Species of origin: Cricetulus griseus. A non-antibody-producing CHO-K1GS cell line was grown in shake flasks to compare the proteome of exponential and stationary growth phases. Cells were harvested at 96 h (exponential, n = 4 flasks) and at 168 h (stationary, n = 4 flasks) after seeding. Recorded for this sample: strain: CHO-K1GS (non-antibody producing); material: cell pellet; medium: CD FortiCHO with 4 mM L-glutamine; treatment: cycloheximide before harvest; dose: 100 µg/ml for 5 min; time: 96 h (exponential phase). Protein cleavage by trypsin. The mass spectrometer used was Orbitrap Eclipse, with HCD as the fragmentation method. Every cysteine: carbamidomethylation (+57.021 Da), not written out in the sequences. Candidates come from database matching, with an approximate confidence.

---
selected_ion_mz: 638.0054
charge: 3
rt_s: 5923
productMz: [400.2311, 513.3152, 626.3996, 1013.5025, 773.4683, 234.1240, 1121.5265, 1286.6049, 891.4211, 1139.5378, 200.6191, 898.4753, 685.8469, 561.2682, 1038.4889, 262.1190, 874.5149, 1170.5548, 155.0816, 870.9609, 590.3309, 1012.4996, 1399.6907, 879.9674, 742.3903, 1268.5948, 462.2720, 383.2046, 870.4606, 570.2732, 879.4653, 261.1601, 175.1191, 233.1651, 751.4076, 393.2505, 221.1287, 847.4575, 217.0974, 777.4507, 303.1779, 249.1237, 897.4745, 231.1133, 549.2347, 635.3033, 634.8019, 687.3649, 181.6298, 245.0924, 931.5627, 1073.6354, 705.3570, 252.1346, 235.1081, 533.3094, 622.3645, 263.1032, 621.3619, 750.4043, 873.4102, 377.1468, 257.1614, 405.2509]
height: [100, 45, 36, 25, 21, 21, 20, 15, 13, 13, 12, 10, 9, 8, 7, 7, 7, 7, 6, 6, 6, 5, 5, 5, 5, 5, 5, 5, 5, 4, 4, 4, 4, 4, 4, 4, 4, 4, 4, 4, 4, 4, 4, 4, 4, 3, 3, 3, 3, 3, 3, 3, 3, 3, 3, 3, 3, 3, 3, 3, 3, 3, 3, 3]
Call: GPPPIQDGEFTFLLPAGR [0.99]
Theoretical neutral mass: 1910.9890 Da
Backbone bonds with an ion: 13 of 17
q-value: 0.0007
Measured neutral mass: 1910.994 Da
Peptide ends: one end was not made by the enzyme
Order not fixed by the main ion series: G1-P2, P4-I5, G8-E9, A16-G17
Explained peaks:
| m/z | ion |
|---|---|
| 155.0816 | b2 |
| 175.1191 | y1 |
| 200.6191 | y4 2+ |
| 221.1287 | int. FT-CO |
| 231.1133 | int. FT-H2O |
| 233.1651 | int. FL-CO |
| 234.1240 | b3-H2O |
| 249.1237 | int. FT |
| 252.1346 | b3 |
| 257.1614 | y5 2+ |
| 261.1601 | int. FL |
| 303.1779 | y3 |
| 383.2046 | y4-NH3 |
| 400.2311 | y4 |
| 405.2509 | int. PPPI |
| 462.2720 | b5 |
| 513.3152 | y5 |
| 533.3094 | int. PPPIQ |
| 590.3309 | b6 |
| 626.3996 | y6 |
| 705.3570 | b7 |
| 773.4683 | y7 |
| 870.4606 | y16-H2O 2+ |
| 870.9609 | y16-H2O 2+ 13C |
| 873.4102 | b9-H2O |
| 874.5149 | y8 |
| 879.4653 | y16 2+ |
| 879.9674 | y16 2+ 13C |
| 891.4211 | b9 |
| 1038.4889 | b10 |
| 1121.5265 | b11-H2O |
| 1139.5378 | b11 |
| 1268.5948 | b12-H2O |
| 1286.6049 | b12 |
| 1399.6907 | b13 |